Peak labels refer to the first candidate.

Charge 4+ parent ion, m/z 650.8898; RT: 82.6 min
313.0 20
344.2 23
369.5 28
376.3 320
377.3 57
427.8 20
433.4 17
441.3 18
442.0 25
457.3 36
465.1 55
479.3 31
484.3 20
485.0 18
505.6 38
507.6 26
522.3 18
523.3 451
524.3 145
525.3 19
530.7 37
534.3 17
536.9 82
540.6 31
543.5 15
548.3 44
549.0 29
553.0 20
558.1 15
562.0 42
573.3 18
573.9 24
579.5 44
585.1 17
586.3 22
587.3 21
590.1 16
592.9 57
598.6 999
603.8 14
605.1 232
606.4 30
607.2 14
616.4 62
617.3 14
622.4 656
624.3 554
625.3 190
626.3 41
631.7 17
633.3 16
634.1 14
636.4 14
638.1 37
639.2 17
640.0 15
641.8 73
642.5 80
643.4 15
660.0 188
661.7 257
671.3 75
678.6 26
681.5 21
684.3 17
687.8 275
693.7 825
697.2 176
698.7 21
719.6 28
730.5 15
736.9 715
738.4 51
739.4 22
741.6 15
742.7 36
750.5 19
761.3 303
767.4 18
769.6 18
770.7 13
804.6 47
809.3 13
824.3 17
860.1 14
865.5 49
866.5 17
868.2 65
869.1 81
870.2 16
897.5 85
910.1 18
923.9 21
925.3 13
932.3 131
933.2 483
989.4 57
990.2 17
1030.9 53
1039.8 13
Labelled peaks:
m/z 376.3: y1 +K[TMT6plex]
m/z 523.3: y2 +F
m/z 624.3: y3 +T
m/z 865.5: y6 +GAI
m/z 661.7: b9²⁺
m/z 761.3: b11²⁺ +AQ
m/z 804.6: b12²⁺ +S
m/z 897.5: b14²⁺ +QG
m/z 932.3: b15²⁺ +A
m/z 606.4: y3-H2O
m/z 605.1: y9²⁺ or b8²⁺
m/z 687.8: b10-H2O²⁺ or y11-H2O²⁺
m/z 697.2: b10²⁺ or y11²⁺
m/z 377.3: y1+i
m/z 524.3: y2+i
m/z 625.3: y3+i
m/z 866.5: y6+i
Rank 1: [TMT6plex]-RPEEIIQILAQSQGAITFK[TMT6plex] (good)
Chemical formula: C112[13C]8H200N28[15N]2O33
Theoretical neutral mass: 2599.5103 Da
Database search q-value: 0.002
Source protein: MAGUK p55 subfamily member 7 (MPP7, Q5T2T1)
Residues: 197-215
Organism: Homo sapiens
Observed mass: 2599.530 Da
Order not fixed by the main ion series: R1-L9, A10-Q11

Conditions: Sample origin: Homo sapiens. Recorded for this sample: material: cells (streptavidin-enriched proximity-labeled proteins); genotype: doxycycline-inducible AT1R-APEX overexpression; extract: biotin-streptavidin enrichment; method: TMT multiplexed labeling, Orbitrap. The protease here was trypsin. Fragmentation: CID. The fragment scans are low resolution (about ±0.5 m/z).